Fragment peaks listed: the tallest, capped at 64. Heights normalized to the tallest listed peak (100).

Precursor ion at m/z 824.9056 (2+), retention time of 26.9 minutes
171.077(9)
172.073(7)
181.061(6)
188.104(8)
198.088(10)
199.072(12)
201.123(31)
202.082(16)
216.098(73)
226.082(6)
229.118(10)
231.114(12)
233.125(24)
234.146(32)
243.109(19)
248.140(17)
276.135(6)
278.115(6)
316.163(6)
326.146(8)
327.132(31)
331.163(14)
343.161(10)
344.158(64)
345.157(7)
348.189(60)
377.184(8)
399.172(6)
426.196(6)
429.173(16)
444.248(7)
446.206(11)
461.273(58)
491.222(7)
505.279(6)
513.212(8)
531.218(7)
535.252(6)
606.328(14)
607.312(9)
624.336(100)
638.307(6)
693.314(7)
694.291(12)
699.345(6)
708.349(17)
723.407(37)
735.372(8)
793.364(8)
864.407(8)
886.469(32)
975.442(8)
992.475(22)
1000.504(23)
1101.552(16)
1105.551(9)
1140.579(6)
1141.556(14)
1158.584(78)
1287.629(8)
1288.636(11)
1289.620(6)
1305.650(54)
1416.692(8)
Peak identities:
a2 188.104
b2-H2O 198.088
b2-NH3 199.072
int. NS 202.082
b2 216.098
y2 234.146
int. NQ 243.109
int. QF-CO 248.140
int. QF 276.135
int. NY 278.115
a3 316.163
b3-H2O 326.146
b3-NH3 327.132
y3-NH3 331.163
b3 344.158
y3 348.189
int. NYV 377.184
y4-NH3 444.248
y4 461.273
b4 491.222
b5-NH3 531.218
y5-H2O 606.328
y5-NH3 607.312
y5 624.336
y12-H2O^2+ 708.349
y6 723.407
y7 886.469
y8 1000.504
y9 1101.552
y10-H2O 1140.579
y10-NH3 1141.556
y10 1158.584
y11-H2O 1287.629
y11-NH3 1288.636
y11 1305.650
y12-NH3 1416.692
Best hit: TNQFGTNYVYLNSK
ID confidence: near certain, 99%
Modified residues: none
Elemental formula: C74H109N19O24
Error: +4.5 ppm
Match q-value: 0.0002
Neutral mass: 1647.797 Da

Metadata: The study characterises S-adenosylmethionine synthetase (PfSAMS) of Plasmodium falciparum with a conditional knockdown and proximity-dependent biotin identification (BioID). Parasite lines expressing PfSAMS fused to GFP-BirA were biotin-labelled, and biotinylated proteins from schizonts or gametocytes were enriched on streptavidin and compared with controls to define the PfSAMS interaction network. Sample conditions: organism: Plasmodium falciparum; strain: NF54; extract: streptavidin pull-down of biotinylated proteins; method: nanoLC-MS/MS Orbitrap Exploris 480 DDA positive mode. The digesting enzyme was trypsin. Fragmentation by HCD.